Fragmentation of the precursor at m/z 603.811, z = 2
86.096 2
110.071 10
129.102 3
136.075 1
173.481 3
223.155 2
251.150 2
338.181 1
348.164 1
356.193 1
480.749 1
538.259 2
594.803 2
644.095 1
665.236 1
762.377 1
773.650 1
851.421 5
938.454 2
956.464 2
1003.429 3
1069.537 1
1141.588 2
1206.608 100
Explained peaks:
- 86.096: Imm-L/I
- 110.071: Imm-H
- 223.155: a2
- 251.150: b2
- 338.181: a3
- 348.164: b3-H2O
- 356.193: y3
- 538.259: b10++
- 594.803: prec-H2O++
- 762.377: b7-H2O
- 851.421: b8
- 938.454: y9-H2O
- 956.464: y9
- 1069.537: y10
- 1206.608: prec
Peptide: HLDELTAAHSL 90%
Calculated mass: 1205.6041 Da
Share of listed intensity explained: 89%
Bonds covered: 4 of 10
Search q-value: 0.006
Source protein: Telomerase Cajal body protein 1 (WRAP53, Q9BUR4)
Location: 273-283
Species: Homo sapiens
Neutral mass: 1205.607 Da

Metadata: Organism(s): Homo sapiens. Peptides analyzed as is, no protease digest. Instrument | Orbitrap Fusion.